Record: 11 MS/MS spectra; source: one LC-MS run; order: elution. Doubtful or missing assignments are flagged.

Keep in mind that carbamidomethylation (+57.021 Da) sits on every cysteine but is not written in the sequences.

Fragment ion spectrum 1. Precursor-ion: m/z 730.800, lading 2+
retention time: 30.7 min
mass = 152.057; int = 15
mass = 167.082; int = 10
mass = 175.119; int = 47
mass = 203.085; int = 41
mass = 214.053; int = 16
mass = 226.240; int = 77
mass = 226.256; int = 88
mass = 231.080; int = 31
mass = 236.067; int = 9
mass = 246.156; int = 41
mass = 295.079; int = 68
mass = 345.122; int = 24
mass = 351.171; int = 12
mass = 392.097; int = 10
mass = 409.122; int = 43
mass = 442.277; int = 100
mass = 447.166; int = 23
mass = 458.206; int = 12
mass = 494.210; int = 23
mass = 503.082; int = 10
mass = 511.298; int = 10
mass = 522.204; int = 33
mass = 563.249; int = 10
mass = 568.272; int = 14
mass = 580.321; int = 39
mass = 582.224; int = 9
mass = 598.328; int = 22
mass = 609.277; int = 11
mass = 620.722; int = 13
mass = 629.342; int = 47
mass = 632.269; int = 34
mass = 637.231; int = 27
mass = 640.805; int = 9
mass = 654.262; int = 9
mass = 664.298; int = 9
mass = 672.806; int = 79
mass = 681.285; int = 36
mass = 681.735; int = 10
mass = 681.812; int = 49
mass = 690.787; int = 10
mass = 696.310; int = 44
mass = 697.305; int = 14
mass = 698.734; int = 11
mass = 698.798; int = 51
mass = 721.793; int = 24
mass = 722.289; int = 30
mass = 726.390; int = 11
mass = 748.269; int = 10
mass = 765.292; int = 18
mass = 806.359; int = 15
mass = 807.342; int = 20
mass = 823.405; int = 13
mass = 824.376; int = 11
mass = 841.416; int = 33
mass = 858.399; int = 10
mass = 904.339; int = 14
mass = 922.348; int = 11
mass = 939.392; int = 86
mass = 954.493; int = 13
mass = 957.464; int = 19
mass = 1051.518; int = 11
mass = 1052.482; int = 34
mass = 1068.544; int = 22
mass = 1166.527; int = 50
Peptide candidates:
1. M[+15.9949]M[+15.9949]NLDQSS[+79.9663]PVAR, probability 0.99
Matched intensity: 58%
Ion assignments:
  175.119 y1
  246.156 y2
  442.277 y4
  609.277 y5
  696.310 y6
  824.376 y7
  939.392 y8
  1052.482 y9
  1166.527 y10
  295.079 b2
  409.122 b3
  522.204 b4
  637.231 b5
  765.292 b6
  511.298 y5-H3PO4
  598.328 y6-H3PO4
  726.390 y7-H3PO4
  806.359 y7-H2O
  807.342 y7-NH3
  841.416 y8-H3PO4
  954.493 y9-H3PO4
  1068.544 y10-H3PO4
  231.080 b2-CH4SO
  345.122 b3-CH4SO
  392.097 b3-NH3
  458.206 b4-CH4SO
  748.269 b6-NH3
  494.210 a4
  681.812 parent-H3PO4²⁺
  698.798 parent-CH4SO²⁺
  721.793 parent-H2O²⁺
  722.289 parent-NH3²⁺

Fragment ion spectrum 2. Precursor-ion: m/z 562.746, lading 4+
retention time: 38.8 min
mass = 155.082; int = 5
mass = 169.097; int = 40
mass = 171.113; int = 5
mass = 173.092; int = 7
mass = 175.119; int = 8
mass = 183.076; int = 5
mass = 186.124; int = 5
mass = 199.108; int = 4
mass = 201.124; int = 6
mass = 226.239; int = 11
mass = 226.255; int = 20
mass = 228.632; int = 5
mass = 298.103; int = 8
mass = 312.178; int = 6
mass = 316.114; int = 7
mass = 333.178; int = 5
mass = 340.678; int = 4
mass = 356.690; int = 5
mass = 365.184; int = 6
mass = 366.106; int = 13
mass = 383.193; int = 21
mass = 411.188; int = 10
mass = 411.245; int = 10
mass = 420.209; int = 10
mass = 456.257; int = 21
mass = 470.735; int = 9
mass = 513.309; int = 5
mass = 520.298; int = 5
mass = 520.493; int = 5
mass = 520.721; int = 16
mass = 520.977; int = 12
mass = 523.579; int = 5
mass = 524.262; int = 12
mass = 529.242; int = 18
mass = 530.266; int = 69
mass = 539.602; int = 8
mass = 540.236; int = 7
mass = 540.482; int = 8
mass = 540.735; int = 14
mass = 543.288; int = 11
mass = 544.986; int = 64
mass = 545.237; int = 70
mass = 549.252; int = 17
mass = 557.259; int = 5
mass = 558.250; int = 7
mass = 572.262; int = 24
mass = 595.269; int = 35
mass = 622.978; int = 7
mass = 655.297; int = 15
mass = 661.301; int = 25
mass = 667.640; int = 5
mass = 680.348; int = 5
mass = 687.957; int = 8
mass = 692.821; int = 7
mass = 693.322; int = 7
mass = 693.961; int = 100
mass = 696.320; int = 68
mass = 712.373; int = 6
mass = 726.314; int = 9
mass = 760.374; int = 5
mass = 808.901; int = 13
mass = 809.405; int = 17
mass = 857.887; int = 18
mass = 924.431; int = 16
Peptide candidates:
1. APPTS[+79.9663]PPQERS[+79.9663]PYHSPPSR, probability 0.90
2. APPT[+79.9663]SPPQERS[+79.9663]PYHSPPSR, probability 0.05
The site of the modification is ambiguous.
Matched intensity: 45%
Protein's organism: Arabidopsis thaliana
Ion assignments (first sequence):
  175.119 y1
  456.257 y4
  228.632 y4²⁺
  543.288 y5
  680.348 y6
  340.678 y6²⁺
  470.735 y8²⁺
  857.887 y14²⁺
  572.262 y14³⁺
  693.961 y17³⁺
  520.721 y17⁴⁺
  726.314 y18³⁺
  544.986 y18⁴⁺
  169.097 b2
  760.374 y13-H3PO4²⁺
  808.901 y14-H3PO4²⁺
  366.106 int PTS[+79.9663]
  545.237 y18⁴⁺ 13C
  809.405 y14-H3PO4²⁺ 13C

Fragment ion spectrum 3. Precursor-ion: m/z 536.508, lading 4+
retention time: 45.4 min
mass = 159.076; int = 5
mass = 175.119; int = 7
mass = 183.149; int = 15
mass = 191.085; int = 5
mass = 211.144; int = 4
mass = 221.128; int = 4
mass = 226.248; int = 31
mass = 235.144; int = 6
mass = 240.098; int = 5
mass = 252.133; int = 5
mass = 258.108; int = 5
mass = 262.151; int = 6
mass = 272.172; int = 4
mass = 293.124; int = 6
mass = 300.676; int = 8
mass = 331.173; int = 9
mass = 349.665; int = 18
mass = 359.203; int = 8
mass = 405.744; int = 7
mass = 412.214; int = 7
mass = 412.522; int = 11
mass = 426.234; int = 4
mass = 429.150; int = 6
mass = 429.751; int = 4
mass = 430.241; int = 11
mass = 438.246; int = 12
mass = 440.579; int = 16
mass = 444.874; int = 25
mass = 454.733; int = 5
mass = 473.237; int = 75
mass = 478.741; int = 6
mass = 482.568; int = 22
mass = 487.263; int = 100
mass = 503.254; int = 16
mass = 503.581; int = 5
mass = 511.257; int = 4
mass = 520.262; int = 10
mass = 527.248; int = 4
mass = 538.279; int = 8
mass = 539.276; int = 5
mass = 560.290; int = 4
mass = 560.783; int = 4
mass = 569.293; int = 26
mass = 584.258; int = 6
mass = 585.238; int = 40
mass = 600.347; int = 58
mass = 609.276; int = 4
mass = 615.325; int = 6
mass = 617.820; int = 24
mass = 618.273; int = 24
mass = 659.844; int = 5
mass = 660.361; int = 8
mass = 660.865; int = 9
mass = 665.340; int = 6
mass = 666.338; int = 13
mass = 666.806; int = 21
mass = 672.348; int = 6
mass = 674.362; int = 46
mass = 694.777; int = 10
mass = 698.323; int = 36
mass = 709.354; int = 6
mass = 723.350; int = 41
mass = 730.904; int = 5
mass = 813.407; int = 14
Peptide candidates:
1. KS[+79.9663]IDKPPHHDPILGVS[+79.9663]SR, probability 0.85
2. KS[+79.9663]IDKPPHHDPILGVSS[+79.9663]R, probability 0.15
The site of the modification is ambiguous.
Matched intensity: 63%
Ion assignments (first sequence):
  175.119 y1
  262.151 y2
  429.150 y3
  585.238 y5
  293.124 y5²⁺
  698.323 y6
  349.665 y6²⁺
  454.733 y8²⁺
  412.522 b10³⁺
  666.806 b11²⁺
  444.874 b11³⁺
  723.350 b12²⁺
  482.568 b12³⁺
  520.262 b13³⁺
  539.276 b14³⁺
  331.173 y3-H3PO4
  430.241 y4-H3PO4
  487.263 y5-H3PO4
  600.347 y6-H3PO4
  300.676 y6-H3PO4²⁺
  405.744 y8-H3PO4²⁺
  426.234 b4-H3PO4
  569.293 b10-H3PO4²⁺
  609.276 b10-H2O²⁺
  617.820 b11-H3PO4²⁺
  674.362 b12-H3PO4²⁺
  730.904 b13-H3PO4²⁺
  183.149 int PI-CO
  211.144 int PI
  584.258 int PPHHD

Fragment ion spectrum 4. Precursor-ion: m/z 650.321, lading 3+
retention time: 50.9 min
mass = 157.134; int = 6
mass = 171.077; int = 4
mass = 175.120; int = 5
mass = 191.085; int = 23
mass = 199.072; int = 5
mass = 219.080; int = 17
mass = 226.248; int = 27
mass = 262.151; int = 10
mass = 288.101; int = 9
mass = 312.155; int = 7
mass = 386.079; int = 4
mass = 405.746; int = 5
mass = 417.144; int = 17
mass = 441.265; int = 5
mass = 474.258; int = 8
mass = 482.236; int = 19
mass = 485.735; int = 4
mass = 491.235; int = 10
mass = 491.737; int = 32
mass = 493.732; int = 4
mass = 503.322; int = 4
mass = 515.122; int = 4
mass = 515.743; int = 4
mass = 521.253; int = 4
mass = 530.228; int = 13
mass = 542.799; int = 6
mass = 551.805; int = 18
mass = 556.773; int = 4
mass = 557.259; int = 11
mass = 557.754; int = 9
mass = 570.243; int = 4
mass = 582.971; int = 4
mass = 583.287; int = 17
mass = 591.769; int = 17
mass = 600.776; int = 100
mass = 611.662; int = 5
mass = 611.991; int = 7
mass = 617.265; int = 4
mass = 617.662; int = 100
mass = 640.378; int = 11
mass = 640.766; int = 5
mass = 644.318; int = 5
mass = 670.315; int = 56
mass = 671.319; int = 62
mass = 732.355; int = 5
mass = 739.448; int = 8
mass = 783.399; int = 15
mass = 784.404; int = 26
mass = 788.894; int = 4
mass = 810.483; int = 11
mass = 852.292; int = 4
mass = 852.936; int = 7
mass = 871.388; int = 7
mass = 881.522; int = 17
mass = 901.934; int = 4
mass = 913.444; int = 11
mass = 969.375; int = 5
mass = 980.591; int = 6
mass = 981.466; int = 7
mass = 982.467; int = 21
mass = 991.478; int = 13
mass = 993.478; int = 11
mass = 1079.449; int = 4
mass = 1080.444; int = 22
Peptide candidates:
1. S[+79.9663]DSNRETVVAAVHDLKK, probability 0.85
2. SDS[+79.9663]NRETVVAAVHDLKK, probability 0.10
The site of the modification is ambiguous.
Matched intensity: 25%
Ion assignments (first sequence):
  503.322 y4
  640.378 y5
  739.448 y6
  810.483 y7
  405.746 y7²⁺
  881.522 y8
  441.265 y8²⁺
  980.591 y9
  969.375 b8
  570.243 b10²⁺
  901.934 b16²⁺
  852.292 b7-H2O
  871.388 b8-H3PO4
  485.735 b9-H3PO4²⁺
  521.253 b10-H3PO4²⁺
  556.773 b11-H3PO4²⁺
  732.355 b14-H3PO4²⁺
  788.894 b15-H3PO4²⁺
  852.936 b16-H3PO4²⁺
  617.662 parent-H3PO4³⁺
  644.318 parent-H2O³⁺

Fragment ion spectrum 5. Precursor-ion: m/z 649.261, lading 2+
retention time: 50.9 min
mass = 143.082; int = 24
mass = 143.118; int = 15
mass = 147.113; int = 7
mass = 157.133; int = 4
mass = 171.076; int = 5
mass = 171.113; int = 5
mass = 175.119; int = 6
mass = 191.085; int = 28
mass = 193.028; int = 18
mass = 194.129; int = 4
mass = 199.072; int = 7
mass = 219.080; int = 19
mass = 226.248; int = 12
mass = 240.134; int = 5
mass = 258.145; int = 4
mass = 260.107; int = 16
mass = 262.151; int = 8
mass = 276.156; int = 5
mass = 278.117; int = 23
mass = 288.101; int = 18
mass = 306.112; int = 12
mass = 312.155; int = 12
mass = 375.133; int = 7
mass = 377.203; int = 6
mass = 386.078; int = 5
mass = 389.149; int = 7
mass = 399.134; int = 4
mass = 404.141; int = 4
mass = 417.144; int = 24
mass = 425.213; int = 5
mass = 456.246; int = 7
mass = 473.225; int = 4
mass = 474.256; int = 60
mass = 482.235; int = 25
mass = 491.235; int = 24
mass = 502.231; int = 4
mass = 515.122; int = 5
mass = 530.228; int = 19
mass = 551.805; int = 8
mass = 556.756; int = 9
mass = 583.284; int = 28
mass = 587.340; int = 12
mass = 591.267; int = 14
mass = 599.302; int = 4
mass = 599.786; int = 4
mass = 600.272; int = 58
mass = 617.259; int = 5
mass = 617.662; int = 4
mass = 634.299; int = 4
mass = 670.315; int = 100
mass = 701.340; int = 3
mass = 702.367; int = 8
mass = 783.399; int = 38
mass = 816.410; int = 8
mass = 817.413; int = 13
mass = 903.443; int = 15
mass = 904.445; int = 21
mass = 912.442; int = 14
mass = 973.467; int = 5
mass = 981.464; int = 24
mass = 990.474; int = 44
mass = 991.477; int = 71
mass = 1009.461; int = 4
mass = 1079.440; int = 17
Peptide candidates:
1. SMS[+79.9663]ELSTGYSR, probability 0.99
Matched intensity: 48%
Protein's organism: Arabidopsis thaliana
Ion assignments:
  175.119 y1
  262.151 y2
  425.213 y3
  482.235 y4
  583.284 y5
  670.315 y6
  783.399 y7
  912.442 y8
  1079.440 y9
  219.080 b2
  386.078 b3
  515.122 b4
  981.464 y9-H3PO4
  491.235 y9-H3PO4²⁺
  556.756 y10-H3PO4²⁺
  288.101 b3-H3PO4
  417.144 b4-H3PO4
  530.228 b5-H3PO4
  617.259 b6-H3PO4
  191.085 a2
  600.272 parent-H3PO4²⁺

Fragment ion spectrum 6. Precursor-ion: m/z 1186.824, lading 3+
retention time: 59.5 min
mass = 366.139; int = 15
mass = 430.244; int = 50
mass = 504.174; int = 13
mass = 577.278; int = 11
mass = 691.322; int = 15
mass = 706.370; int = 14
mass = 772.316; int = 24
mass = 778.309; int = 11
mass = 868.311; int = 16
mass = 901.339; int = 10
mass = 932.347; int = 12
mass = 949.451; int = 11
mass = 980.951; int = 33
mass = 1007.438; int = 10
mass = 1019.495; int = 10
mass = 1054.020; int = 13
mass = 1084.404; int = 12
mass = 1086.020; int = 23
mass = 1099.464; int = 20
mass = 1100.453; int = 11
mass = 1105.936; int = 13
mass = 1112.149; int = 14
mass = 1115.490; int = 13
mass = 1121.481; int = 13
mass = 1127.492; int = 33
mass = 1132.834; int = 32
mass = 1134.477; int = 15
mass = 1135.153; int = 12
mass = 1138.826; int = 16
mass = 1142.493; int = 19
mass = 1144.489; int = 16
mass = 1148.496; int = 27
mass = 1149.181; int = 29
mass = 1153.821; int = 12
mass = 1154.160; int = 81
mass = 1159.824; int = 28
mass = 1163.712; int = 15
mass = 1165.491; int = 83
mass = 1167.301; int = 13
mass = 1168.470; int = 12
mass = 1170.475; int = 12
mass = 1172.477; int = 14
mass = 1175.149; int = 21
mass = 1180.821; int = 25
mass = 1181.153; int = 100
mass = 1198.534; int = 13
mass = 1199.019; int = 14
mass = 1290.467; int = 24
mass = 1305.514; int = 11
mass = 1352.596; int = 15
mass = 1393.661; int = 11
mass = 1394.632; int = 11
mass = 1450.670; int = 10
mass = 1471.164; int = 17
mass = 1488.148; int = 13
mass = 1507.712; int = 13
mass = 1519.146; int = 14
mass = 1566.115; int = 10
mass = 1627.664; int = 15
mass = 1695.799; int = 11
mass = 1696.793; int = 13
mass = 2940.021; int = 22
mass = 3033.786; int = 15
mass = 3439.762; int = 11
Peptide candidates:
1. GTM[+15.9949]SESSCGGGHGS[+79.9663]PIHQSTGGPYNNTINM[+15.9949]PWK, probability 0.65
2. GTM[+15.9949]SESS[+79.9663]CGGGHGSPIHQSTGGPYNNTINM[+15.9949]PWK, probability 0.10
3. GTM[+15.9949]SES[+79.9663]SCGGGHGSPIHQSTGGPYNNTINM[+15.9949]PWK, probability 0.05
4. something unlisted, probability 0.20
The site of the modification is ambiguous.
Ion assignments (first sequence):
  430.244 y3
  577.278 y4
  691.322 y5
  1019.495 y8
  1393.661 y11
  1450.670 y12
  1507.712 y13
  1695.799 y15
  980.951 y17²⁺
  1086.020 y19²⁺
  1519.146 y28²⁺
  868.311 b17²⁺
  932.347 b18²⁺
  1054.020 y19-CH4SO²⁺
  504.174 b5-H2O
  1290.467 b14-H3PO4
  1154.160 parent-H3PO4³⁺
  1165.491 parent-CH4SO³⁺
  1180.821 parent-H2O³⁺
  1181.153 parent-NH3³⁺
  1696.793 y15 13C

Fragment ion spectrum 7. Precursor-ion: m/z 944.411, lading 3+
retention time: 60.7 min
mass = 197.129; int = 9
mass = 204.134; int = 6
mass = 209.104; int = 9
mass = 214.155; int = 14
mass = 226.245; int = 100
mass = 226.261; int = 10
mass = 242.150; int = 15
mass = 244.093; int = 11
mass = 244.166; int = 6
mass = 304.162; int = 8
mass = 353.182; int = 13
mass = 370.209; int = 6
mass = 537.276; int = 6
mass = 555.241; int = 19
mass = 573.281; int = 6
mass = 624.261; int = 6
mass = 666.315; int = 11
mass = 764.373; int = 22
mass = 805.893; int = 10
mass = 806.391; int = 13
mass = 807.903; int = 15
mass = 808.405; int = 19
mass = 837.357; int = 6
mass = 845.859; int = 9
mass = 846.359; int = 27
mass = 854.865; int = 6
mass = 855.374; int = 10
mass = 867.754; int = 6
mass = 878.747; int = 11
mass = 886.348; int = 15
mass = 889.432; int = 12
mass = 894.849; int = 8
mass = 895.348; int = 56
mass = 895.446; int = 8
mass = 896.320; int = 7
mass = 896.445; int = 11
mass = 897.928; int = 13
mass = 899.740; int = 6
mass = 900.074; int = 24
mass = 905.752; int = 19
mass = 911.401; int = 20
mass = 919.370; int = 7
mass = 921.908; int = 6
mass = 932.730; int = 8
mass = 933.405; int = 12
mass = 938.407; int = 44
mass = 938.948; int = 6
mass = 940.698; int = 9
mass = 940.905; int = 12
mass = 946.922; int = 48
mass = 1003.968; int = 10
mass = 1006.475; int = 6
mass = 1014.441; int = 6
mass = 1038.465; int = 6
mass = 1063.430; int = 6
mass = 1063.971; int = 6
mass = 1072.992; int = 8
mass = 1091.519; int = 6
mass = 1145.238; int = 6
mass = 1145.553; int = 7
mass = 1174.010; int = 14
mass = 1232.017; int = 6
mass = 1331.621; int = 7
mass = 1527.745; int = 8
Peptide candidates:
1. QLQDSSS[+79.9663]LPST[+79.9663]PVADNNENKIEER, probability 0.40
2. QLQDSS[+79.9663]SLPST[+79.9663]PVADNNENKIEER, probability 0.40
3. something unlisted, probability 0.20
The site of the modification is ambiguous.
Ion assignments (first sequence):
  304.162 y2
  1145.553 y9
  573.281 y9²⁺
  1331.621 y11
  666.315 y11²⁺
  1527.745 y13
  764.373 y13²⁺
  946.922 y16²⁺
  242.150 b2
  370.209 b3
  805.893 y14-H3PO4²⁺
  846.359 y14-NH3²⁺
  897.928 y16-H3PO4²⁺
  353.182 b3-NH3
  555.241 b5-NH3
  214.155 a2
  938.407 parent-H2O³⁺
  806.391 y14-H3PO4²⁺ 13C

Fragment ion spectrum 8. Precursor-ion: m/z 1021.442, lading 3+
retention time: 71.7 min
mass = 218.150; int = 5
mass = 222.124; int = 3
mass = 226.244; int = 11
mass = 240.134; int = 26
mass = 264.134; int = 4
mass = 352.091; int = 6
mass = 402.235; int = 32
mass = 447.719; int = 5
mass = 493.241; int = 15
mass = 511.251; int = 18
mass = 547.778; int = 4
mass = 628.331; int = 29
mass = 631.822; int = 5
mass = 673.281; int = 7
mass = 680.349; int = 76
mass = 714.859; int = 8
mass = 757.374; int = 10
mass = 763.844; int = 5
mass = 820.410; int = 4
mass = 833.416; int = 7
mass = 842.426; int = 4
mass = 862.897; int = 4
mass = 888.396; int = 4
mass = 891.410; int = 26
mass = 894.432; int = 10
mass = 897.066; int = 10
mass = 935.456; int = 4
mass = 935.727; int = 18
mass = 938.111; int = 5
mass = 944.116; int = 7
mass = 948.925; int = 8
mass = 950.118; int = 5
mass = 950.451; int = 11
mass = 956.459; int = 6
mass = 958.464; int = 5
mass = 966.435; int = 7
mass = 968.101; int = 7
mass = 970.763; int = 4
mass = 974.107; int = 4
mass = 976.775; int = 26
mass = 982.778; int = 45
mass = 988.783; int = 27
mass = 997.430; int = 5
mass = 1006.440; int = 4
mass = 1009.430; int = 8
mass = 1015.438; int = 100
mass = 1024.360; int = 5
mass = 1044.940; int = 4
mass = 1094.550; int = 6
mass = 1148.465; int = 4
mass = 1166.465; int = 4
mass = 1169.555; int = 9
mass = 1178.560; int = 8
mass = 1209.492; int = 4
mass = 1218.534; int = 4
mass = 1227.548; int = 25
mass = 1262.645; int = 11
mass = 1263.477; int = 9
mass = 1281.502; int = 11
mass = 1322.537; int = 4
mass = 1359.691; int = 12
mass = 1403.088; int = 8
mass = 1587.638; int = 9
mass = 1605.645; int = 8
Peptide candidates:
1. EKPSS[+79.9663]PPTFDDGPTS[+79.9663]PPASLHEPEPSAK, probability 0.85
2. EKPS[+79.9663]SPPTFDDGPTS[+79.9663]PPASLHEPEPSAK, probability 0.15
The site of the modification is ambiguous.
Matched intensity: 69%
Ion assignments (first sequence):
  218.150 y2
  402.235 y4
  628.331 y6
  757.374 y7
  894.432 y8
  447.719 y8²⁺
  1094.550 y10
  547.778 y10²⁺
  1262.645 y12
  631.822 y12²⁺
  1359.691 y13
  680.349 y13²⁺
  763.844 y14²⁺
  862.897 y16²⁺
  891.410 y17²⁺
  948.925 y18²⁺
  1006.440 y19²⁺
  1227.548 y23²⁺
  1403.088 y26²⁺
  935.727 y26³⁺
  1281.502 b11
  714.859 y14-H3PO4²⁺
  842.426 y17-H3PO4²⁺
  997.430 y19-H2O²⁺
  1178.560 y23-H3PO4²⁺
  1218.534 y23-H2O²⁺
  240.134 b2-H2O
  511.251 b5-H3PO4
  1148.465 b10-H2O
  1605.645 b15-H3PO4
  1209.492 b22-NH3²⁺
  1322.537 b24-NH3²⁺
  988.783 parent-H3PO4³⁺
  1015.438 parent-H2O³⁺
  352.091 int PSS[+79.9663]
  673.281 int PPTFDD

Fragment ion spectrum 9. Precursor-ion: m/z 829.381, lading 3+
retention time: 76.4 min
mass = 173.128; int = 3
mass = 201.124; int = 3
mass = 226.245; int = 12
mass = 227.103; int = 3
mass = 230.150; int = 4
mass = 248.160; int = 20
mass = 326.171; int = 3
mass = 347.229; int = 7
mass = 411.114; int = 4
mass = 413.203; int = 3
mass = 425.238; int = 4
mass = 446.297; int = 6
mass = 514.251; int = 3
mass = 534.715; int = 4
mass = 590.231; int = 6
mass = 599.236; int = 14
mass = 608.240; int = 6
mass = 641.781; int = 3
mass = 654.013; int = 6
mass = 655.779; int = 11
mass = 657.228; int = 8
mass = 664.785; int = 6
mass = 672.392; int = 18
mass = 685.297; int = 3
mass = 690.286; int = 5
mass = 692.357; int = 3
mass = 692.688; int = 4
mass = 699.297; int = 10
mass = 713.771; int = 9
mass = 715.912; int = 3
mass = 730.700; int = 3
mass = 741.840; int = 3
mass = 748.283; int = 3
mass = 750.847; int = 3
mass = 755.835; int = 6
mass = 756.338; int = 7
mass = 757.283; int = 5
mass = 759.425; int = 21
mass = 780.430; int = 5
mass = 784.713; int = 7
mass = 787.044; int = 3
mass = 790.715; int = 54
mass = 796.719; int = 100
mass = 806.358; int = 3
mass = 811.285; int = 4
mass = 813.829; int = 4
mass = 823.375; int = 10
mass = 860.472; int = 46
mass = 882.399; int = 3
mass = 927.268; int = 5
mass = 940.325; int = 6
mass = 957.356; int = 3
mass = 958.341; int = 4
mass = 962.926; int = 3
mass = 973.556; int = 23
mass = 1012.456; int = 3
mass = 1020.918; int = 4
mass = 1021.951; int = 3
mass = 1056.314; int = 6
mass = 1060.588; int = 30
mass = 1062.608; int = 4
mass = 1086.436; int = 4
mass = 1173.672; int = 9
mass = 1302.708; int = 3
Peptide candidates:
1. [+42.0106]-S[+79.9663]SDDERDEKELSLTSPEVVTK, probability 0.55
2. [+42.0106]-SS[+79.9663]DDERDEKELSLTSPEVVTK, probability 0.40
The site of the modification is ambiguous.
Protein's organism: Arabidopsis thaliana
Ion assignments (first sequence):
  248.160 y2
  347.229 y3
  446.297 y4
  672.392 y6
  759.425 y7
  860.472 y8
  973.556 y9
  1060.588 y10
  1173.672 y11
  1302.708 y12
  715.912 y13²⁺
  780.430 y14²⁺
  692.357 y18³⁺
  730.700 y19³⁺
  927.268 b7
  1056.314 b8
  657.228 b10²⁺
  713.771 b11²⁺
  757.283 b12²⁺
  813.829 b13²⁺
  1020.918 b17²⁺
  230.150 y2-H2O
  958.341 b8-H3PO4
  1086.436 b9-H3PO4
  608.240 b10-H3PO4²⁺
  664.785 b11-H3PO4²⁺
  748.283 b12-H2O²⁺
  796.719 parent-H3PO4³⁺
  823.375 parent-H2O³⁺
  173.128 int LS-CO
  201.124 int LS
  227.103 int PE
  326.171 int PEV
  413.203 int SPEV
  425.238 int PEVV
  692.688 y18³⁺ 13C

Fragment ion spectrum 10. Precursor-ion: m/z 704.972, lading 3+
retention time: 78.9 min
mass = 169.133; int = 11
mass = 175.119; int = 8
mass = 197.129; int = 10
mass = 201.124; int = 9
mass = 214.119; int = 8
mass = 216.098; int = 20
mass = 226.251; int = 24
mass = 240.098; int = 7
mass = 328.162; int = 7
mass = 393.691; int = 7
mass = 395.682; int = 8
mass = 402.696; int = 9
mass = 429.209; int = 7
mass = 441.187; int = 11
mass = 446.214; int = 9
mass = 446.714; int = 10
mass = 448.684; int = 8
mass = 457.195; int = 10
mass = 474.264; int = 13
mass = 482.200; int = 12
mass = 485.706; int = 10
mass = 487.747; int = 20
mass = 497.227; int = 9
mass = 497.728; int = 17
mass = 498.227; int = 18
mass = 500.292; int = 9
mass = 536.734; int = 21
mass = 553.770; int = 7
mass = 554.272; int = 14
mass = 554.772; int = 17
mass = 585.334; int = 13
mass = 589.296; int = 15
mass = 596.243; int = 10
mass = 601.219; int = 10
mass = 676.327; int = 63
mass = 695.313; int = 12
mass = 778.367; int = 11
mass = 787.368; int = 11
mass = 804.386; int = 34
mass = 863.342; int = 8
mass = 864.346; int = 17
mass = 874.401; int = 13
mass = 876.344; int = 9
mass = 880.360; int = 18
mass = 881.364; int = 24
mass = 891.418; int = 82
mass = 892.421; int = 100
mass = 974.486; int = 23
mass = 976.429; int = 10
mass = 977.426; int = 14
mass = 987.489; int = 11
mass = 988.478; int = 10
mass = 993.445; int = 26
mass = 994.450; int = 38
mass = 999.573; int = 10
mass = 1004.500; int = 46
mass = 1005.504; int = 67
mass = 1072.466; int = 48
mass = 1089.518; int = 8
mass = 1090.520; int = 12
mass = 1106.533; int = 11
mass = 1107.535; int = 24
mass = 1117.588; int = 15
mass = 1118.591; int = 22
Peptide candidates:
1. [-17.0265]-QQNQGGVAM[+15.9949]GAPVFQGGMT[+79.9663]R, probability 0.90
Matched intensity: 17%
Ion assignments:
  175.119 y1
  601.219 y5
  876.344 y7
  1072.466 y9
  536.734 y9²⁺
  240.098 b2
  482.200 b4
  596.243 b6
  695.313 b7
  446.214 y4-H3PO4
  778.367 y7-H3PO4
  974.486 y9-H3PO4
  487.747 y9-H3PO4²⁺
Another precursor seems to contribute: AAANTYCQLLLSQSDNNVK [z=3] - b3 214.119, b4 328.162, b5 429.209, y4 474.264, y5 589.296, y6 676.327, y7 804.386, b8 880.360, y8 891.418, b9 993.445, y9 1004.500, b10 1106.533, y10 1117.588

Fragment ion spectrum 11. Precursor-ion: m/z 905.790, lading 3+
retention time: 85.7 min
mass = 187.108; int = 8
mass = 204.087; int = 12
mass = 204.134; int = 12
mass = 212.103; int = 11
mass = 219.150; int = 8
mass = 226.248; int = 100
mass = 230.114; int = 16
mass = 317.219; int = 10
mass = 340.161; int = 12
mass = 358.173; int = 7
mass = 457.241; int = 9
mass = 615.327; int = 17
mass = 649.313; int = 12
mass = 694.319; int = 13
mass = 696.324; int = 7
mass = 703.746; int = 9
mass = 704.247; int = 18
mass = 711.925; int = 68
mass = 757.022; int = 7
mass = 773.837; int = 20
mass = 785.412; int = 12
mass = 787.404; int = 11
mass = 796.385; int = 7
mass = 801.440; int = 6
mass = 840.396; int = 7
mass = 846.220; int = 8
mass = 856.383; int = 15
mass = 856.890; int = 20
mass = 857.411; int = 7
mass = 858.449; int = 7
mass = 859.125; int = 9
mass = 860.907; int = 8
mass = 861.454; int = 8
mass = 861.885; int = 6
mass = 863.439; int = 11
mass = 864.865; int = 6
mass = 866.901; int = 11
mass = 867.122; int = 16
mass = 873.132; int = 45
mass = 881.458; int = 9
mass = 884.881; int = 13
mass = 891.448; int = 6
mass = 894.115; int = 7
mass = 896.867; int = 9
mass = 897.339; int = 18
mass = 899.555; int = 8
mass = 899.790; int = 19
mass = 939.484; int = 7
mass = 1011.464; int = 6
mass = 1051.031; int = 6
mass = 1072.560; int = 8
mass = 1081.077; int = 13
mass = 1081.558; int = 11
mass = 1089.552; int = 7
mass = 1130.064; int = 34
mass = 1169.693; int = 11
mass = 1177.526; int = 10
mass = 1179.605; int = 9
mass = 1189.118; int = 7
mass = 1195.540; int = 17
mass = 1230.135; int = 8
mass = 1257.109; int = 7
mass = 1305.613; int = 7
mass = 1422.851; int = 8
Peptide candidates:
1. GATQVGTSHDATS[+79.9663]PRPSIQLNSLLGK, probability 0.85
2. something unlisted, probability 0.15
Matched intensity: 40%
Ion assignments:
  204.134 y2
  317.219 y3
  1169.693 y11
  1422.851 y13
  711.925 y13²⁺
  881.458 y16²⁺
  1051.031 y19²⁺
  1130.064 y21²⁺
  1179.605 y22²⁺
  230.114 b3
  358.173 b4
  457.241 b5
  773.837 b15²⁺
  187.108 y2-NH3
  1081.077 y21-H3PO4²⁺
  212.103 b3-H2O
  340.161 b4-H2O
  1195.540 b13-H3PO4
  873.132 parent-H3PO4³⁺
  899.790 parent-H2O³⁺

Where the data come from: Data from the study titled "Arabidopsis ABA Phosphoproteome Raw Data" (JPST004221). Sampled organism(s): Arabidopsis thaliana. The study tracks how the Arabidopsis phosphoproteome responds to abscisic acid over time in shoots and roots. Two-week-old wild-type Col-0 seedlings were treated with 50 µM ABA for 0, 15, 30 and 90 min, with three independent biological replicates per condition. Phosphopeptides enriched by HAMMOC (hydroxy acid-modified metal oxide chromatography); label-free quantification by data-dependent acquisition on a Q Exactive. Recorded for this sample: strain: Col-0; genotype: wild type; material: root; treatment: abscisic acid (ABA); dose: 50 µM; time: 0 min; extract: phosphopeptide enrichment (HAMMOC). Digestion protease: trypsin. MS2 spectra: HCD, acquired on Q Exactive.